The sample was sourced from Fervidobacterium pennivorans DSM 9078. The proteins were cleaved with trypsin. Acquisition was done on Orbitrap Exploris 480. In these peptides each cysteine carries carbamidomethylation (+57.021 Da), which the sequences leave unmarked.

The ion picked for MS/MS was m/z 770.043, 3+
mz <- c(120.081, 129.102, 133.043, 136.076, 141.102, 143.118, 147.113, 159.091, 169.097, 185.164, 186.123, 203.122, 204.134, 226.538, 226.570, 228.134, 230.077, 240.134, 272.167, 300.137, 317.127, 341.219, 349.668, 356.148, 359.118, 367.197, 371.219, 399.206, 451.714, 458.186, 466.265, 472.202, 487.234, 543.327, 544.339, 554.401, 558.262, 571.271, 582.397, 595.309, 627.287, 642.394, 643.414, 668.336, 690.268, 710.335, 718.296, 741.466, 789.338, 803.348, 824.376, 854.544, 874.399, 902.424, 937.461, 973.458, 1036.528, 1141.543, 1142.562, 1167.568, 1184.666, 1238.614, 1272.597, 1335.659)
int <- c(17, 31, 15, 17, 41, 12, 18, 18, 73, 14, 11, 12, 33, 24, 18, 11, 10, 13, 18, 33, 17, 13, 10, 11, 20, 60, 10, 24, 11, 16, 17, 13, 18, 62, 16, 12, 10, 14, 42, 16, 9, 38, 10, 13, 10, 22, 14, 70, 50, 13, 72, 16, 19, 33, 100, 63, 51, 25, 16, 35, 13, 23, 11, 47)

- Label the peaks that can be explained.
  147.113 y1 | 204.134 y2 | 367.197 y3 | 466.265 y4 | 595.309 y5 | 710.335 y6 | 824.376 y7 | 937.461 y8 | 1036.528 y9 | 1167.568 y10 | 1238.614 y11 | 1335.659 y12 | 668.336 y12^2 | 317.127 b3 | 487.234 b5 | 718.296 b7 | 789.338 b8 | 902.424 b9 | 973.458 b10 | 1141.543 b12 | 1272.597 b13 | 186.123 y2-18 | 129.102 a2 | 141.102 int(AP-28) | 169.097 int(AP) | 228.134 int(IN) | 230.077 int(ND) | 240.134 int(APA) | 300.137 int(PAM) | 359.118 int(NDE) | 399.206 int(PAMV) | 458.186 int(NDEV) | 472.202 int(INDE) | 133.043 immonium C(cam) | 136.076 immonium Y

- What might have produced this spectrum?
  VGCLGACALAPAMVINDEVYGK (99%)

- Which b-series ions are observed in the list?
  b3, b5, b7, b8, b9, b10, b12 and b13.

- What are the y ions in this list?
  y1, y2, y3, y4, y5, y6, y7, y8, y9, y10, y11 and y12.

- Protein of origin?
  NADH-quinone oxidoreductase, E subunit (Ferpe_0860, H9UBT1), residues 118 to 139.

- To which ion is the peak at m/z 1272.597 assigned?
  m/z 1272.597 is labelled b13, which refers to the first 13 residues (VGCLGACALAPAM), charge 1+.